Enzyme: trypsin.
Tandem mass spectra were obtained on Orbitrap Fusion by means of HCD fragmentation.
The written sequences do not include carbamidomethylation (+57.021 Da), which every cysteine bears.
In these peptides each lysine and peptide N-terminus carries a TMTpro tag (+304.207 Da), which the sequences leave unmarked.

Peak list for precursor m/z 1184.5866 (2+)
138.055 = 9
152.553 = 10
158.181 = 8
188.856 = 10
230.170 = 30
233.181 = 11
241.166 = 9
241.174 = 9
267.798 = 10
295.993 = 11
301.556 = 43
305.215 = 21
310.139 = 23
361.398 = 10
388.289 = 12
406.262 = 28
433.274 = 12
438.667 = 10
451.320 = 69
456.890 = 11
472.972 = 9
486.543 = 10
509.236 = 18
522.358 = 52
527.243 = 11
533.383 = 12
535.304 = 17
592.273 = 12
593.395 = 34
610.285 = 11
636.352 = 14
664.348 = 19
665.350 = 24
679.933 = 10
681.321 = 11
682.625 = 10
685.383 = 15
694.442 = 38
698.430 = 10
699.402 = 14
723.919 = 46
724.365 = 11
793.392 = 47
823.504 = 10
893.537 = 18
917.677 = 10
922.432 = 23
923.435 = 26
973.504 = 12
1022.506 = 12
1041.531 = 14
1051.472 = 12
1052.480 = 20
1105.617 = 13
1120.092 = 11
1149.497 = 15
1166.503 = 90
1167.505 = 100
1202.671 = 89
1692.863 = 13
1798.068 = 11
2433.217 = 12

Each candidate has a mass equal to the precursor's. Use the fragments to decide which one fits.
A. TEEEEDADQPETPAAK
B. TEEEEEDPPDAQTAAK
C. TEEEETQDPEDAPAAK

(B)
The b and y ions that match come to 8 for A, 14 for B and 8 for C.

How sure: 0.99
Explained peaks: 1167.505 is b7 M+1, 1166.503 is b7, 1202.671 is y9, 451.320 is y1, 522.358 is y2, 793.392 is b4, 694.442 is y4, 593.395 is y3, 406.262 is b1, 923.435 is b5 M+1, 310.139 is internal-DPP, 922.432 is b5, 305.215 is intact tag, 664.348 is b3, 893.537 is y6, 509.236 is internal-PPDAQ, 535.304 is b2, 636.352 is a3, 1105.617 is y8, 1051.472 is b6, 610.285 is internal-PPDAQT